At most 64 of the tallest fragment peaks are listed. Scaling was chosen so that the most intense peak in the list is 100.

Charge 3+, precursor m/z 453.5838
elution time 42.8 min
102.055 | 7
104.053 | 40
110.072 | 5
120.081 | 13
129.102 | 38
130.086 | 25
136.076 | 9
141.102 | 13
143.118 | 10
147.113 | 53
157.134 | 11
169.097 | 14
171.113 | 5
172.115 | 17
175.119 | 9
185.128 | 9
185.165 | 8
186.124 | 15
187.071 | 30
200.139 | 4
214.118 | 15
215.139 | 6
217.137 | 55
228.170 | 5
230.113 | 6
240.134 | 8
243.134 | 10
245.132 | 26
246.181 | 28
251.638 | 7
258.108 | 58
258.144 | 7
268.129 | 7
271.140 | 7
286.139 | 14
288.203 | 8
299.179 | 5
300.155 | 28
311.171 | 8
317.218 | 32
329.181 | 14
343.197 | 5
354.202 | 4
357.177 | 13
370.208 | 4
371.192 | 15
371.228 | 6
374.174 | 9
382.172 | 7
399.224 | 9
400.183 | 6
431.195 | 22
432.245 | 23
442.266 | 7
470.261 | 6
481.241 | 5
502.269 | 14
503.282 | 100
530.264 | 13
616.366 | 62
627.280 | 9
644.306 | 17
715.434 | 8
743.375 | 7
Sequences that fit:
1. MLEGVNVLADAVK | 99%
Modifications: none; Calculated mass: 1357.7275 Da; Protein's organism: Aliivibrio salmonicida; Observed mass: 1357.730 Da
Fragment assignments: 102.055 (immonium E); 104.053 (immonium M); 129.102 (y1-H2O); 130.086 (y1-NH3); 143.118 (int(AV-CO)); 147.113 (y1); 157.134 (int(LA-CO)); 171.113 (int(AV)); 185.128 (int(LA)); 186.124 (int(VN-CO)); 187.071 (int(EG)); 214.118 (int(VN)); 215.139 (int(LE-CO)); 217.137 (a2); 228.170 (y2-H2O); 243.134 (int(LE)); 245.132 (b2); 246.181 (y2); 258.108 (int(ADA)); 268.129 (int(EGV-H2O)); 271.140 (int(GVN)); 286.139 (int(EGV)); 300.155 (int(LEG)); 317.218 (y3); 357.177 (int(ADAV)); 370.208 (int(GVNV)); 371.192 (int(LADA)); 374.174 (b3); 399.224 (int(LEGV)); 400.183 (int(EGVN)); 431.195 (b4); 432.245 (y4); 502.269 (a5); 503.282 (y5); 530.264 (b5); 616.366 (y6); 627.280 (b6-NH3); 644.306 (b6); 715.434 (y7); 743.375 (b7)

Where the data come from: The sample derives from Aliivibrio salmonicida LFI1238. Sample conditions: strain: LFI1238; medium: minimal medium with 1% beta-chitin as sole carbon source; time: mid-exponential phase. Proteolysis: trypsin. Fragmentation: HCD; instrument: Q Exactive.